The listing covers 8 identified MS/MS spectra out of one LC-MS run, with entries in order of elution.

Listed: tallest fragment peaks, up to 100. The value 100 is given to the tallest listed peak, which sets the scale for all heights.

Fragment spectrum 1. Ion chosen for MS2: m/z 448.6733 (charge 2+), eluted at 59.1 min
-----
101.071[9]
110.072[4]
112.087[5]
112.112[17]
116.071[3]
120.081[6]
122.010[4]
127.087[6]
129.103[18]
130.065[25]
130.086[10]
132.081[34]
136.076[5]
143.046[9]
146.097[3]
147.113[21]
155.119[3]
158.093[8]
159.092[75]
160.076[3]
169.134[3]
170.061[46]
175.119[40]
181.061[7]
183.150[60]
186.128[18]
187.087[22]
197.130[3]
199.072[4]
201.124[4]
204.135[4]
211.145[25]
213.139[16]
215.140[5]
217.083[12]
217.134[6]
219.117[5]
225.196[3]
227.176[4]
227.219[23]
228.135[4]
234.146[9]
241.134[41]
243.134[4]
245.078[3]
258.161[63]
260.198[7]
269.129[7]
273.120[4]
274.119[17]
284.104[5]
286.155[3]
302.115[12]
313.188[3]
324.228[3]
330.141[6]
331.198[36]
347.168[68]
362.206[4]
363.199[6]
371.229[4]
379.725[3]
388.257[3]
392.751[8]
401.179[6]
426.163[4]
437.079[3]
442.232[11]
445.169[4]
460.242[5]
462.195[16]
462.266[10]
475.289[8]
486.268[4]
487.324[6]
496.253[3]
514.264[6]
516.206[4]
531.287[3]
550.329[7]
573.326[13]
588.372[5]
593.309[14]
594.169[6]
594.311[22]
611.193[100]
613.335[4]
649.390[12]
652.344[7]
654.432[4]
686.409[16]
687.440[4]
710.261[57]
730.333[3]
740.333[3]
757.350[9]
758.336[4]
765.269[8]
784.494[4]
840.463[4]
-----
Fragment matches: y1 175.12 | y3 347.17 | y4 462.20 | y5 611.19 | y6 710.26 | b2 286.16 | y1-NH3 158.09 | y2-NH3 273.12 | y3-NH3 330.14 | y4-NH3 445.17 | y5-NH3 594.17 | a2 258.16 | int(C[+45.9877]DGD) 437.08 | immonium R-NH3 112.09 | immonium W 159.09
Peptide: WVC[+45.9877]DGDR, 90%

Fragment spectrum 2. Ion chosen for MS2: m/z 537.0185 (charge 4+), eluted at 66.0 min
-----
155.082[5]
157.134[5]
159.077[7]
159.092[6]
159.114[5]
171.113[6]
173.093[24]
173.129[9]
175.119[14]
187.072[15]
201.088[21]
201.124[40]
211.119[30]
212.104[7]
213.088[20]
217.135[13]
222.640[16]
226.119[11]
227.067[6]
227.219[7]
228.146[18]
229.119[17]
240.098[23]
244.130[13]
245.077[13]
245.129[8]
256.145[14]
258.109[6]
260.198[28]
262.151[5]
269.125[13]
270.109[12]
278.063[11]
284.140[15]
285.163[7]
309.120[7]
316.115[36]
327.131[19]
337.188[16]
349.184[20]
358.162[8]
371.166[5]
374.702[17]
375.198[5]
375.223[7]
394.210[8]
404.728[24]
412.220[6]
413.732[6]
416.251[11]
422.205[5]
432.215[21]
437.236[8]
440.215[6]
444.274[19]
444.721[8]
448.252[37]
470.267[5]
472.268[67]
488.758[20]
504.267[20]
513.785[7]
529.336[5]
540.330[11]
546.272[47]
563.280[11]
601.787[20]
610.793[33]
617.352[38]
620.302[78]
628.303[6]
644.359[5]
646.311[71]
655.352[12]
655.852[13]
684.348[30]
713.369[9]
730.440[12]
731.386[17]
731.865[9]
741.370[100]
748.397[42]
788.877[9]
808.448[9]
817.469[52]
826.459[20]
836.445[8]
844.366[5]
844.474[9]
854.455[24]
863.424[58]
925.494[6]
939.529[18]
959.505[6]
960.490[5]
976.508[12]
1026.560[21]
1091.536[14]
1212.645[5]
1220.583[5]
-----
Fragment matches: y1 175.12 | y2 262.15 | y3 349.18 | y4 448.25 | y5 563.28 | y6 620.30 | y7 748.40 | y7^2 374.70 | y8 863.42 | y8^2 432.22 | y9 976.51 | y9^2 488.76 | y10 1091.54 | y10^2 546.27 | y11 1220.58 | y11^2 610.79 | y12^2 646.31 | y15^2 788.88 | b2 228.15 | b4 472.27 | b5^2 285.16 | b6 684.35 | b7 741.37 | b8 854.46 | b9 925.49 | y11-H2O^2 601.79 | b2-NH3 211.12 | b8-H2O 836.45 | a4 444.27 | a8 826.46 | int(GL) 171.11 | int(AE-CO) 173.09 | int(AE) 201.09 | int(PD) 213.09 | int(PF-CO) 217.14 | int(ED-H2O) 227.07 | int(DK) 244.13 | int(ED) 245.08 | int(PF) 245.13 | int(PDG) 270.11 | int(AED) 316.12 | int(EDI) 358.16
Peptide: ARPFPDGLAEDIDKGDVSSR, 99%
Likely interfering peptide: LDISDLPATK (2+, m/z 536.80): b2 229.12 | y4 416.25 | y5 529.34 | y6 644.36 | y8 844.47 | y9 959.51

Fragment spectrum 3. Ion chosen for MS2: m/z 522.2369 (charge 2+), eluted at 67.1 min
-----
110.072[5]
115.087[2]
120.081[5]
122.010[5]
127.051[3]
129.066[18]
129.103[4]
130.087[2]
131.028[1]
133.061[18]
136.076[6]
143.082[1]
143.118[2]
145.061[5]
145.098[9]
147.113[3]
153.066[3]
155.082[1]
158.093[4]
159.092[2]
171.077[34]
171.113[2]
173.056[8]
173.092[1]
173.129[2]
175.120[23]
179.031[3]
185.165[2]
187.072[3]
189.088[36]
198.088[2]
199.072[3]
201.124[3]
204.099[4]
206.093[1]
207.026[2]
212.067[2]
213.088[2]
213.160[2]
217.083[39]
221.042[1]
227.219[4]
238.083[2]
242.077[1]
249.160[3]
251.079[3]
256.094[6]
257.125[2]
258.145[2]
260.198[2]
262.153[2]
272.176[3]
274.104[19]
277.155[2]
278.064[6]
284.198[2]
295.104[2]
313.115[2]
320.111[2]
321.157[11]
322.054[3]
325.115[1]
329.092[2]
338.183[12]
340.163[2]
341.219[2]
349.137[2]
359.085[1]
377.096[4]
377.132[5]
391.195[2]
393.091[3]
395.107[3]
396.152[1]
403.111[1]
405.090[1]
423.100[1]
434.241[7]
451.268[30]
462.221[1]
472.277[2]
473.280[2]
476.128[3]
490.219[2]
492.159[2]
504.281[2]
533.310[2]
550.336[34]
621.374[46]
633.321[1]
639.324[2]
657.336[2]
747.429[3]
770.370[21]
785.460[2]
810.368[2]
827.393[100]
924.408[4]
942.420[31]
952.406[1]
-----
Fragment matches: y1 175.12 | y2 338.18 | y3 451.27 | y4 550.34 | y5 621.37 | y6 770.37 | y7 827.39 | y8 942.42 | b2 217.08 | b3 274.10 | b4 423.10 | y1-NH3 158.09 | y2-NH3 321.16 | y3-NH3 434.24 | y4-NH3 533.31 | y7-NH3 810.37 | y8-H2O 924.41 | b2-H2O 199.07 | b3-H2O 256.09 | b4-H2O 405.09 | b5-H2O 476.13 | a2 189.09 | a4 395.11 | int(AV-CO) 143.12 | int(DG-CO) 145.06 | int(AV) 171.11 | int(DG) 173.06 | int(GC[+45.9877]-CO) 179.03 | int(VL-CO) 185.17 | int(GC[+45.9877]) 207.03 | int(VL) 213.16 | int(C[+45.9877]A) 221.04 | int(LY-CO) 249.16 | int(LY) 277.16 | int(GC[+45.9877]A) 278.06 | int(AVL) 284.20 | int(C[+45.9877]AV) 320.11 | int(DGC[+45.9877]) 322.05 | int(GC[+45.9877]AV) 377.13 | int(DGC[+45.9877]A) 393.09 | immonium Y 136.08
Peptide: TDGC[+45.9877]AVLYR, 90%

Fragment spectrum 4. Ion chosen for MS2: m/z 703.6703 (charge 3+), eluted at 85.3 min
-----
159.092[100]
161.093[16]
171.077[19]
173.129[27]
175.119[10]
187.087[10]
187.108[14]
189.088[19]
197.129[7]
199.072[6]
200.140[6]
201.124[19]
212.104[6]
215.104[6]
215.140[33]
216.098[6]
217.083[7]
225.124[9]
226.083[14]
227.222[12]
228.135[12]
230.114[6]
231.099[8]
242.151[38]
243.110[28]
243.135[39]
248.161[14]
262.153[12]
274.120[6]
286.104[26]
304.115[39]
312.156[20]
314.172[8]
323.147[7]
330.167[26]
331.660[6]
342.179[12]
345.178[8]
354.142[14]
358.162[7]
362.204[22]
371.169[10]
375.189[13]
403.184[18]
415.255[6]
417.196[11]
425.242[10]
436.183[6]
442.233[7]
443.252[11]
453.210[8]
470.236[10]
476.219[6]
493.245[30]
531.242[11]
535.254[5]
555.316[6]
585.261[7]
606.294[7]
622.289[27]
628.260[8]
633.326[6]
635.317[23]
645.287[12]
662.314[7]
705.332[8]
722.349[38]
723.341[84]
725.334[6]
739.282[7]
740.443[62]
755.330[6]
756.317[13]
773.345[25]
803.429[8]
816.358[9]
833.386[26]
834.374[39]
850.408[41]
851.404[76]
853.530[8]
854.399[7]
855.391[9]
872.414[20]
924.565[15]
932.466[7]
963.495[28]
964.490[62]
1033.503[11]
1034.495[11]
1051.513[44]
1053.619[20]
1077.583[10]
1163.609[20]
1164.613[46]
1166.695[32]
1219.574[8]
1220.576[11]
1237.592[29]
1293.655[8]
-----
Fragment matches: y2 248.16 | y3 362.20 | y4 493.25 | y5 622.29 | y6 723.34 | y7 851.40 | y9 1051.51 | y10 1237.59 | b2 189.09 | b3 304.12 | b4 403.18 | b5 531.24 | b6 645.29 | b7 773.35 | b8 872.41 | y3-NH3 345.18 | y4-NH3 476.22 | y6-H2O 705.33 | y7-H2O 833.39 | y7-NH3 834.37 | y7-H2O^2 417.20 | y9-H2O 1033.50 | y9-NH3 1034.50 | y10-H2O 1219.57 | y10-NH3 1220.58 | b2-H2O 171.08 | b3-H2O 286.10 | b6-NH3 628.26 | b7-H2O 755.33 | b7-NH3 756.32 | b8-H2O 854.40 | b8-NH3 855.39 | a2 161.09 | a4 375.19 | int(SL-CO) 173.13 | int(DV-CO) 187.11 | int(TD-H2O) 199.07 | int(VQ-CO) 200.14 | int(SL) 201.12 | int(QT-H2O) 212.10 | int(DV) 215.10 | int(NT) 216.10 | int(TD) 217.08 | int(VQ) 228.14 | int(QT) 230.11 | int(TE) 231.10 | int(LQ) 242.15 | int(QN) 243.11 | int(WS) 274.12 | int(VQN) 342.18 | int(QNQ) 371.17 | int(VQNQ) 470.24 | immonium W 159.09
Peptide: STDVQNQVWSLQTEMNTK, 99%

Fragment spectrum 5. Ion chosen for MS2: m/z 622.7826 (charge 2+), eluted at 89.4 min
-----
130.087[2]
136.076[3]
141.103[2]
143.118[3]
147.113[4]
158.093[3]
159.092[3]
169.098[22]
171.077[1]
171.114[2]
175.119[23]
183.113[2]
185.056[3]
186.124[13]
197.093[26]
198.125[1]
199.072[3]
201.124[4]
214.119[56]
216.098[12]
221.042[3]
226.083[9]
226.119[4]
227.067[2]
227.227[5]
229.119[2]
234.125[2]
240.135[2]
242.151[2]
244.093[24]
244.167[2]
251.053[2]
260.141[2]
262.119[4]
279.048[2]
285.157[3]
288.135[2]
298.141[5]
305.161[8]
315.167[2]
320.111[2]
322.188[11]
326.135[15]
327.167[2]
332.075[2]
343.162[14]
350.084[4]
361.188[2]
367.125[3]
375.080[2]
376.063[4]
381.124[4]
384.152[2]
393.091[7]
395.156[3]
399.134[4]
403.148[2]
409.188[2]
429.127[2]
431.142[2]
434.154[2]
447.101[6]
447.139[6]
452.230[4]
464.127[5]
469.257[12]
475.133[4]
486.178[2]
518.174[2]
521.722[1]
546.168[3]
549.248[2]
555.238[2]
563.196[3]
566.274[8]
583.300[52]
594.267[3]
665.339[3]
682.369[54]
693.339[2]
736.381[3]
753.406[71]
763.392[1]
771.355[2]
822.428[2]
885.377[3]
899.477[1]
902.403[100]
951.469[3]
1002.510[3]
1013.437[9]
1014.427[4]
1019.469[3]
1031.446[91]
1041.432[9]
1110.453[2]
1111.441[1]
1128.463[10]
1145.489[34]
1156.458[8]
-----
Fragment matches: y1 175.12 | y2 322.19 | y3 469.26 | y4 583.30 | y5 682.37 | y6 753.41 | y7 902.40 | y8 1031.45 | y9 1145.49 | b2 214.12 | b3 343.16 | b5 563.20 | y1-NH3 158.09 | y2-NH3 305.16 | y3-NH3 452.23 | y4-NH3 566.27 | y5-NH3 665.34 | y6-NH3 736.38 | y7-NH3 885.38 | y8-H2O 1013.44 | y8-NH3 1014.43 | y9-NH3 1128.46 | b2-NH3 197.09 | b3-NH3 326.14 | b4-NH3 475.13 | b5-NH3 546.17 | a2 186.12 | a3 315.17 | int(AV-CO) 143.12 | int(AV) 171.11 | int(NE-CO) 216.10 | int(C[+45.9877]A) 221.04 | int(NE-H2O) 226.08 | int(NF-CO) 234.13 | int(NE) 244.09 | int(EC[+45.9877]-CO) 251.05 | int(NF) 262.12 | int(EC[+45.9877]) 279.05 | int(AVN) 285.16 | int(C[+45.9877]AV) 320.11 | int(EC[+45.9877]A-H2O) 332.08 | int(EC[+45.9877]A) 350.08 | int(VNF) 361.19 | int(NEC[+45.9877]-H2O) 375.08 | int(NEC[+45.9877]) 393.09 | int(NFF) 409.19 | int(C[+45.9877]AVN) 434.15 | int(NEC[+45.9877]A) 464.13
Peptide: VNEC[+45.9877]AVNFFR, 90%

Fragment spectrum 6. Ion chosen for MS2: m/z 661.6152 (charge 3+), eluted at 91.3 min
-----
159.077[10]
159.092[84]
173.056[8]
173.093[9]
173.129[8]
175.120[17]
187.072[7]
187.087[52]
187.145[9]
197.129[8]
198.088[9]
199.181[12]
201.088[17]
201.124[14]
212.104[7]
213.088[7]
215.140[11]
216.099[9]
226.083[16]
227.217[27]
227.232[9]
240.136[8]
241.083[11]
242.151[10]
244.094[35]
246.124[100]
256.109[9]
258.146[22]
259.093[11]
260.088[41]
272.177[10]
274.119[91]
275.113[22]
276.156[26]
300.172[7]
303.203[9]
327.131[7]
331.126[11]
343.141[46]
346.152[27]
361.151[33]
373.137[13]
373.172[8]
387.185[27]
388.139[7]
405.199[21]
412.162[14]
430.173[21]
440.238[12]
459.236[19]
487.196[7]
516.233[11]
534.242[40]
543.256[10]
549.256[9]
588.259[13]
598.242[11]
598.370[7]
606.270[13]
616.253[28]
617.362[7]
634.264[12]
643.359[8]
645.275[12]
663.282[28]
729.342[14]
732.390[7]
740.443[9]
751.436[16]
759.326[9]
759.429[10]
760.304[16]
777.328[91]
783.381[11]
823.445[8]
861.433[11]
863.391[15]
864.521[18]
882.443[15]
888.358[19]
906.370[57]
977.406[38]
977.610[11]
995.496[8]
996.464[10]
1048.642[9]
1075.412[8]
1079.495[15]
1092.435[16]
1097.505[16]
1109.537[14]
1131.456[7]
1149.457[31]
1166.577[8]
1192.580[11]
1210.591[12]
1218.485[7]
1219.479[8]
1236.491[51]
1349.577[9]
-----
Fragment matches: y2 276.16 | y3 405.20 | y4 534.24 | y5 663.28 | y6 777.33 | y7 906.37 | y8 977.41 | y9 1092.44 | y10 1149.46 | y11 1236.49 | y12 1349.58 | b2 274.12 | b3 361.15 | b5 634.26 | y2-H2O 258.15 | y3-H2O 387.19 | y4-H2O 516.23 | y5-H2O 645.28 | y6-NH3 760.30 | y7-H2O 888.36 | y9-NH3 1075.41 | y10-H2O 1131.46 | y11-H2O 1218.49 | b2-H2O 256.11 | b3-H2O 343.14 | b4-H2O 430.17 | b5-H2O 616.25 | b6-H2O 729.34 | a2 246.12 | a5 606.27 | int(DA-CO) 159.08 | int(GD) 173.06 | int(AE-CO) 173.09 | int(LS-CO) 173.13 | int(DA) 187.07 | int(AE) 201.09 | int(LS) 201.12 | int(EN-CO) 216.10 | int(EN-H2O) 226.08 | int(EE-H2O) 241.08 | int(EN) 244.09 | int(EE) 259.09 | int(SGD) 260.09 | int(WL-CO) 272.18 | int(WL) 300.17 | int(SGDA) 331.13 | int(ENE) 373.14 | int(LSGD) 373.17 | int(EEE) 388.14 | immonium W 159.09 | y11-H2O iso1 1219.48
Peptide: SWSSWLSGDAENEEEEK, 99%

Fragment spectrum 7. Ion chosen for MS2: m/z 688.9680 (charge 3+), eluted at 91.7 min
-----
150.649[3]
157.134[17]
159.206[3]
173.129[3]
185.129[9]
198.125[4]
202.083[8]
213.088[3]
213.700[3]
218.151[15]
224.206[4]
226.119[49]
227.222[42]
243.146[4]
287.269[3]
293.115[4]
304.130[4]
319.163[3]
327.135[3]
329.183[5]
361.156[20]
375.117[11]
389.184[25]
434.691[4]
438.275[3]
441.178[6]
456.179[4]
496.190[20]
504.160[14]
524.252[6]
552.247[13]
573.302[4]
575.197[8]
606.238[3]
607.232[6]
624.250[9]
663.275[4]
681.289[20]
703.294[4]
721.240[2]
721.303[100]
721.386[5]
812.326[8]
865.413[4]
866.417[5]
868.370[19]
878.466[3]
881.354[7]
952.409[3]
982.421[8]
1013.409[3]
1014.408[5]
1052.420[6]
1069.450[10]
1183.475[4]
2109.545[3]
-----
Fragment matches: y2 218.15 | y4 496.19 | y5 624.25 | y6 721.30 | y6^2 361.16 | y7 868.37 | y7^2 434.69 | y8 982.42 | y9 1069.45 | b2 185.13 | b5 573.30 | b7 865.41 | y3-H2O 329.18 | y5-H2O 606.24 | y6-H2O 703.29 | y9-NH3 1052.42 | y10-NH3 1183.48 | a2 157.13 | int(PQ-CO) 198.13 | int(SN) 202.08 | int(PQ) 226.12 | int(YE) 293.12 | int(YY) 327.14 | int(PQC[+45.9877]) 375.12 | int(PQY) 389.18 | int(YYE) 456.18 | int(PQC[+45.9877]E) 504.16 | int(PQYY) 552.25 | int(PQC[+45.9877]EA) 575.20 | int(PQYYE) 681.29 | int(PQYYEM) 812.33 | b7 iso1 866.42
Peptide: IAPQYYEMSNFPQC[+45.9877]EAK, 90%

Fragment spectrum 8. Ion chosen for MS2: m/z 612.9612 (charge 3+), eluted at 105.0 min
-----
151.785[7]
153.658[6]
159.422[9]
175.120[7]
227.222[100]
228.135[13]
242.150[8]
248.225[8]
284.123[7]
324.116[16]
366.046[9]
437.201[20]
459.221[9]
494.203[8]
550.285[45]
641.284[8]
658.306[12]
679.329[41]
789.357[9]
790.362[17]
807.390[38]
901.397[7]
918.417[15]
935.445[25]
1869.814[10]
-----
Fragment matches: y1 175.12 | y2 324.12 | y3 437.20 | y4 550.29 | y5 679.33 | y6 807.39 | y7 935.45 | b2 228.14 | b6 658.31 | y6-NH3 790.36 | y7-NH3 918.42 | y7-H2O^2 459.22 | b6-NH3 641.28 | int(LQ) 242.15
Peptide: LNATEEMLQQELLC[+45.9877]R, 90%

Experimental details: This sample is of Danio rerio origin. The protease used was trypsin. Fragment ions were generated by HCD.